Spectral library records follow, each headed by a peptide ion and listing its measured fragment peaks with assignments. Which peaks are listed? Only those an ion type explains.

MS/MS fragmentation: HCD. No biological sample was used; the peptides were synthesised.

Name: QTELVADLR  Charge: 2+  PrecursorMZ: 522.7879
[
- 513.784=100 [precursor-H2O^2]
- 474.268=30 [y4]
- 288.203=18 [y2]
- 573.336=16 [y5]
- 455.214=16 [b4-NH3]
- 554.284=7 [b5-NH3]
- 342.130=6 [b3-NH3]
- 230.114=6 [b2]
- 403.231=5 [y3]
- 815.464=5 [y7]
- 686.422=4 [y6]
- 739.364=3 [b7-H2O]
- 359.157=2 [b3]
- 472.242=2 [b4]
- 213.087=2 [b2-NH3]
- 212.103=2 [b2-H2O]
- 202.119=1 [a2]
- 343.714=1 [y6^2]
- 571.310=1 [b5]
- 757.375=1 [b7]
- 341.146=1 [b3-H2O]
- 175.119=1 [y1]
]
ID confidence: 0.99

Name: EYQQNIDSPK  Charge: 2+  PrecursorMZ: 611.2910
[
- 265.118=100 [a2]
- 673.352=85 [y6]
- 244.166=85 [y2]
- 801.411=78 [y7]
- 331.198=75 [y3]
- 446.225=75 [y4]
- 403.161=67 [b3-H2O]
- 456.233=55 [y8-H2O^2]
- 275.103=51 [b2-H2O]
- 784.386=48 [y7-NH3]
- 912.444=41 [y8-NH3]
- 929.469=41 [y8]
- 559.310=40 [y5]
- 136.076=35 [Imm-Y]
- 292.129=26 [int YQ]
- 428.214=17 [y4-H2O]
- 783.400=15 [y7-H2O]
- 147.113=13 [y1]
- 226.155=12 [y2-H2O]
- 257.124=12 [int QQ]
- 420.188=10 [int YQQ]
- 656.328=9 [y6-NH3]
- 293.110=9 [b2]
- 645.264=8 [b5-H2O]
- 243.109=8 [int QN]
- 531.221=8 [b4-H2O]
- 911.460=8 [y8-H2O]
- 421.171=8 [b3]
- 758.348=7 [b6-H2O]
]
ID confidence: 0.99